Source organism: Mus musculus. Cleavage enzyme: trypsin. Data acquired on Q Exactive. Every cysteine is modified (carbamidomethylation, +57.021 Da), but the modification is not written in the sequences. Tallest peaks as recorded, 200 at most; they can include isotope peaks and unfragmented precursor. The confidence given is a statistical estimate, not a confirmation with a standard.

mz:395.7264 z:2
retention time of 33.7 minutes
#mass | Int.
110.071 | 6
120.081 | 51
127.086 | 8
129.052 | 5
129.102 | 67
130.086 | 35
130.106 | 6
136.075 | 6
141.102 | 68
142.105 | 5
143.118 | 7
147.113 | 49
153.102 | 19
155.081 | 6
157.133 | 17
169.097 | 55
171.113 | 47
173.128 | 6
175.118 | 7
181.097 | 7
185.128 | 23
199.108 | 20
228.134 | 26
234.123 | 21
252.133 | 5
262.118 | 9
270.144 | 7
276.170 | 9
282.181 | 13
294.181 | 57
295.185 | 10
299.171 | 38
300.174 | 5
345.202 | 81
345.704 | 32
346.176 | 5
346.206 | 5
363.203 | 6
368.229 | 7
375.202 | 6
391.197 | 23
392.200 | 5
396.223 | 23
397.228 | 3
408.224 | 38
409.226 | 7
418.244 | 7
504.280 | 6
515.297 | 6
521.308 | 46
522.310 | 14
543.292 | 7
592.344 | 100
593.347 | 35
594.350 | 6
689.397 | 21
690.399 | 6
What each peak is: y1 = 147.113, y2 = 294.181, y3 = 408.224, y4 = 521.308, y5 = 592.344, y6 = 689.397, y6^2 = 345.202, b2 = 199.108, b3 = 270.144, y1-18 = 129.102, y1-17 = 130.086, y2-18 = 276.170, y3-17 = 391.197, y4-17 = 504.280, b2-18 = 181.097, b3-18 = 252.133, a2 = 171.113, internal-PA-28 = 141.102, internal-AL-28 = 157.133, internal-PA = 169.097, internal-AL = 185.128, internal-LN = 228.134, internal-NF-28 = 234.123, internal-NF = 262.118, internal-PAL = 282.181, internal-ALN = 299.171, internal-LNF = 375.202, internal-PALN = 396.223, internal-PALNF = 543.292, imm F = 120.081, y1-18 M+1 = 130.106, internal-PA-28 M+1 = 142.105, y2 M+1 = 295.185, internal-ALN M+1 = 300.174, y6^2 M+1 = 345.704, y6^2 M+2 = 346.206, y3-17 M+1 = 392.200, internal-PALN M+1 = 397.228, y3 M+1 = 409.226, y4 M+1 = 522.310, y5 M+1 = 593.347, y5 M+2 = 594.350, y6 M+1 = 690.399
Possible identities:
* TPALNFK, 99%
Formula: C37H59N9O10 | Calculated monoisotopic mass: 789.4385 Da | Share of listed intensity explained: 92% | Backbone bonds with an ion: 6 of 6 | From protein: Apolipoprotein B-100 (Apob, E9Q414) | Neutral mass: 789.438 Da | Residues whose order the peaks leave open: none